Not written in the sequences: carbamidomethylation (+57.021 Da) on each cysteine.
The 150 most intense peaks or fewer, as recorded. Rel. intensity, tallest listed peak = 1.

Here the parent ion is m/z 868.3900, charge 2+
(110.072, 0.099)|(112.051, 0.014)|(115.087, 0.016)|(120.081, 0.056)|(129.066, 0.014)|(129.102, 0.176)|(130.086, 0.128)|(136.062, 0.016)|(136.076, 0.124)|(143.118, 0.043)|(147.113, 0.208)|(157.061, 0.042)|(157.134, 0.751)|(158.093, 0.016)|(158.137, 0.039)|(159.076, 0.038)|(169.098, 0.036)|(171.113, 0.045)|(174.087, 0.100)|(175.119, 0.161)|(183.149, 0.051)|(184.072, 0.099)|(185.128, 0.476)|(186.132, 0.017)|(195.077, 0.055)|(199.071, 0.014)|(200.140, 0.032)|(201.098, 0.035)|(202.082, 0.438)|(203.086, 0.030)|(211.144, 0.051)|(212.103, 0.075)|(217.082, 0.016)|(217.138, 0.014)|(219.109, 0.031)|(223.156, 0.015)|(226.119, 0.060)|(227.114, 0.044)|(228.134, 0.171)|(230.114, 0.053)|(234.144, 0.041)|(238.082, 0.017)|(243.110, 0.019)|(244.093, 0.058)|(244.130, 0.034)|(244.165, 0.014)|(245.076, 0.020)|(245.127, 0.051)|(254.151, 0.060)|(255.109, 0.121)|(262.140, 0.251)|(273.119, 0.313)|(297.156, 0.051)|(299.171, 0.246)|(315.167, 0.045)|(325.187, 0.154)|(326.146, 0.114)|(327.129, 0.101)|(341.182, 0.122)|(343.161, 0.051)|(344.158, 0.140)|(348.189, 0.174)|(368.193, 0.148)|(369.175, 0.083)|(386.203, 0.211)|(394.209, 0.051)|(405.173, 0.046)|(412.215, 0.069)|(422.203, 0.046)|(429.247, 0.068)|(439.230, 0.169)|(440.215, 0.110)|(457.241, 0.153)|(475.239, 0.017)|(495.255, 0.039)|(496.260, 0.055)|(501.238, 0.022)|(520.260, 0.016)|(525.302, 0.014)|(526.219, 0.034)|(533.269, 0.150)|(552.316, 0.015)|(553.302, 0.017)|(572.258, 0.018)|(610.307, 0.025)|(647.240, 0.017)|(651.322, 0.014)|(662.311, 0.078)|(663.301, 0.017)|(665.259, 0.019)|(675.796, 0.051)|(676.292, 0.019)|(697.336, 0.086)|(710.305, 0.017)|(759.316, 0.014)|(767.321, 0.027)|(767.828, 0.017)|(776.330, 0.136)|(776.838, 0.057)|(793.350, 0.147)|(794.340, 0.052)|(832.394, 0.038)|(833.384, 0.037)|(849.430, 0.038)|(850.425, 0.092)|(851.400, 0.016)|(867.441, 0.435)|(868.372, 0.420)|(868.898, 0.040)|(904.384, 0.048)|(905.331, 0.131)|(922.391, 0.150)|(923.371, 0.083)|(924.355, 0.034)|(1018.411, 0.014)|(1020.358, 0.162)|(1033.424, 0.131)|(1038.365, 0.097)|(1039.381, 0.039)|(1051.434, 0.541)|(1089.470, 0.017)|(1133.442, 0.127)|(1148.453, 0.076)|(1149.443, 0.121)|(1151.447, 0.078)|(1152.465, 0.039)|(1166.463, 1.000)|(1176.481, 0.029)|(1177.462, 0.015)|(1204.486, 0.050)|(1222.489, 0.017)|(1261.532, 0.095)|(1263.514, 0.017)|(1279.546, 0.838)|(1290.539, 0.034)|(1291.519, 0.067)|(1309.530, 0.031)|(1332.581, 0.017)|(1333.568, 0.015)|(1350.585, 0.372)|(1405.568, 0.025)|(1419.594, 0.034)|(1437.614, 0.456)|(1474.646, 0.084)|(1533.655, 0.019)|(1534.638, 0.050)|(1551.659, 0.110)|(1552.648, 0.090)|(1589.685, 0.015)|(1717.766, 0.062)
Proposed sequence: ALNSAIDEEMERDDK
Estimated probability: 0.99
Mods: none; Calculated mass: 1734.7730 Da; Error: -4.4 ppm; Share of listed intensity explained: 65%; Bond coverage: 12 of 14; Order taken from the database: A1-L2, R12-D13
Fragment annotation: y(1)-H2O at 129.102; y(1)-NH3 at 130.086; y(1) at 147.113; a(2) at 157.134; a(2) 13C at 158.137; int. SA at 159.076; int. NS-CO at 174.087; int. NS-H2O at 184.072; b(2) at 185.128; b(2) 13C at 186.132; int. LN-CO at 200.140; int. NS at 202.082; int. NS 13C at 203.086; int. DE-CO at 217.082; int. LN at 228.134; y(2)-H2O at 244.130; int. DE at 245.076; int. NSA-H2O at 255.109; y(2) at 262.140; int. NSA at 273.119; int. LNS-H2O at 297.156; b(3) at 299.171; int. LNS at 315.167; b(4)-H2O at 368.193; b(4)-NH3 at 369.175; b(4) at 386.203; a(5) at 429.247; b(5)-H2O at 439.230; b(5)-NH3 at 440.215; b(5) at 457.241; y(8)++ at 526.219; y(4) at 533.269; b(6)-H2O at 552.316; b(6)-NH3 at 553.302; y(5) at 662.311; y(11)++ at 675.796; y(11)++ 13C at 676.292; y(12)-H2O++ at 710.305; y(13)-H2O++ at 767.321; y(13)-H2O++ 13C at 767.828; y(13)++ at 776.330; y(13)++ 13C at 776.838; y(6) at 793.350; y(7)-H2O at 904.384; y(7) at 922.391; y(8)-H2O at 1033.424; y(8) at 1051.434; y(9)-H2O at 1148.453; y(9)-NH3 at 1149.443; y(9) at 1166.463; y(10)-H2O at 1261.532; y(10) at 1279.546; y(11)-H2O at 1332.581; y(11)-NH3 at 1333.568; y(11) at 1350.585; y(12)-H2O at 1419.594; y(12) at 1437.614; b(13) at 1474.646; y(13)-H2O at 1533.655; y(13)-NH3 at 1534.638; y(13) at 1551.659; b(14) at 1589.685

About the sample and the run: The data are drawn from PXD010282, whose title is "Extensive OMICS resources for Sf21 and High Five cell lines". Species in the dataset: Spodoptera frugiperda and Trichoplusia ni. Conditions of this sample: strain: Sf21; material: cells; extract: tryptic peptides, high pH reversed-phase prefractionated; method: MaxQuant Andromeda peak list, HCD FTMS. The enzyme used for digestion was trypsin. Multiply charged fragments may be listed at their singly charged m/z, since the data were charge-deconvoluted.